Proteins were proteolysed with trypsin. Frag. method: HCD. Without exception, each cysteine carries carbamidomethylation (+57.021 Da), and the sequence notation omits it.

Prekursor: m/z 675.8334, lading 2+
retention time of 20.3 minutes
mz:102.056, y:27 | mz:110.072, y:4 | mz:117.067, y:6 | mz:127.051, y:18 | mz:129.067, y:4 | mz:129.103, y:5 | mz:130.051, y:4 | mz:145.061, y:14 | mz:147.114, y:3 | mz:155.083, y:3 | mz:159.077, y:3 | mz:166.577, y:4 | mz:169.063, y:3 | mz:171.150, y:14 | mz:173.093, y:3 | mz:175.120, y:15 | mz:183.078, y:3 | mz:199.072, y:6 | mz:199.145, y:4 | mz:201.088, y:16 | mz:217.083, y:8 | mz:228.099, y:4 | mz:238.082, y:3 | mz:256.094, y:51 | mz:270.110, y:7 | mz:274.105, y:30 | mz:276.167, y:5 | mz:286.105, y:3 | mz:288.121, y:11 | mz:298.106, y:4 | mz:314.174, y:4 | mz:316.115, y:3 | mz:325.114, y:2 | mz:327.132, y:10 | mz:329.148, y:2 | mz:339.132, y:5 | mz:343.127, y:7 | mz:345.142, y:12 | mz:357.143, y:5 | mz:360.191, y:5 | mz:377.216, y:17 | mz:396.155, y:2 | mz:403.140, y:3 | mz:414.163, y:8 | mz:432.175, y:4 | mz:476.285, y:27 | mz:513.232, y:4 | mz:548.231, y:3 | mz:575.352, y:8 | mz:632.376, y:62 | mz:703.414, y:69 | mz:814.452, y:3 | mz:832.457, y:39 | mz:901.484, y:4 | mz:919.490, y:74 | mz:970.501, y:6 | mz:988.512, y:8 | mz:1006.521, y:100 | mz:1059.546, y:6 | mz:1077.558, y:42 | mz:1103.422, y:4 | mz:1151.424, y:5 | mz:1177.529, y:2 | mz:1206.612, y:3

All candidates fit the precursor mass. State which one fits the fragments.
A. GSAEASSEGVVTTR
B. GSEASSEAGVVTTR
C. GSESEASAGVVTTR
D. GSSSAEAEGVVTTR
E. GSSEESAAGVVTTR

Result: B, GSEASSEAGVVTTR. b and y ions matched in the spectrum: 10 for A, 16 for B, 11 for C, 9 for D and 9 for E.

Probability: 0.99
Peak assignments: imm. E at 102.056, a2 at 117.067, b2-H2O at 127.051, internal AG at 129.067, b2 at 145.061, internal AS at 159.077, internal VV-CO at 171.150, internal EA-CO at 173.093, y1 at 175.120, internal EA-H2O at 183.078, internal SE-H2O at 199.072, internal VV at 199.145, internal EA at 201.088, internal SE at 217.083, b3-H2O at 256.094, internal SEA-H2O at 270.110, b3 at 274.105, y2 at 276.167, internal SEA at 288.121, b4-H2O at 327.132, b4 at 345.142, y3-NH3 at 360.191, y3 at 377.216, b5-H2O at 414.163, b5 at 432.175, y4 at 476.285, y5 at 575.352, y6 at 632.376, y7 at 703.414, y8-H2O at 814.452, y8 at 832.457, y9-H2O at 901.484, y9 at 919.490, y10-H2O at 988.512, y10 at 1006.521, y11-H2O at 1059.546, y11 at 1077.558, y12 at 1206.612